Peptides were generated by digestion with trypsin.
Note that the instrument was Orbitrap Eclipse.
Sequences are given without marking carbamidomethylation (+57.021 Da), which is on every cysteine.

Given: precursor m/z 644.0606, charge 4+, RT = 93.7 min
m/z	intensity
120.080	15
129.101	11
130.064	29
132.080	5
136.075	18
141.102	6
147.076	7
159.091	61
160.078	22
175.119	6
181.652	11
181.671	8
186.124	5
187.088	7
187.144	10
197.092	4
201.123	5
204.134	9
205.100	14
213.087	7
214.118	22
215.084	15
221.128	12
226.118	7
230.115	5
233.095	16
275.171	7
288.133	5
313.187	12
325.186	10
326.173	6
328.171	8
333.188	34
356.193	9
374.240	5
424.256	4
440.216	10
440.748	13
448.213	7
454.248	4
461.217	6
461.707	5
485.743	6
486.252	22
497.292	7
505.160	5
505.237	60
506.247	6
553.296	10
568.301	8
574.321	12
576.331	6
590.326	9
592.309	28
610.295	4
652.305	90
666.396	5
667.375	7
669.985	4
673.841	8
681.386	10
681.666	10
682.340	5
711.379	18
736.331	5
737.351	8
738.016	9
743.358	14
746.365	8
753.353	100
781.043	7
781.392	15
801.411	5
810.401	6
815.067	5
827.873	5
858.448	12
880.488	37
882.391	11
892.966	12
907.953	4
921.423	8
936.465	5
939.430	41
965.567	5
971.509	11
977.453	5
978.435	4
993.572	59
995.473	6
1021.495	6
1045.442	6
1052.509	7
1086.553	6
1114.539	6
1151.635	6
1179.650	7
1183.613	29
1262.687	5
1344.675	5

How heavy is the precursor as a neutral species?
2572.213 Da; that is (m/z − 1.00728) times 4.

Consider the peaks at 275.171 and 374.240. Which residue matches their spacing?
The observed gap, 99.069, agrees with the residue mass of valine (V), 99.068.

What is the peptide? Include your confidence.
MTIWGNHSATQYPDLFHAEVAGK, confident, 99%

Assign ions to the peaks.
120.080 = immonium F, 129.101 = y1-H2O, 136.075 = immonium Y, 159.091 = immonium W, 186.124 = y2-H2O, 204.134 = y2, 205.100 = a2, 215.084 = b2-H2O, 233.095 = b2, 275.171 = y3, 326.173 = internal PDL, 328.171 = b3-H2O, 356.193 = y7^2+, 374.240 = y4, 486.252 = y5-NH3, 574.321 = y6, 592.309 = y11^2+, 610.295 = internal PDLFH, 673.841 = y12^2+, 711.379 = y7, 743.358 = y20^3+, 781.043 = y21^3+, 858.448 = y8, 1021.495 = y19^2+, 1086.553 = y10, 1114.539 = y20^2+, 1183.613 = y11
Probably co-isolated: VNVKPQVDLWTFGDTGR (3+, m/z 644.67): 175.119 = y1, 214.118 = b2, 313.187 = b3, 333.188 = y3, 448.213 = y4, 505.237 = y5, 652.305 = y6, 666.396 = b6, 753.353 = y7, 880.488 = b8, 939.430 = y8, 993.572 = b9, 1179.650 = b10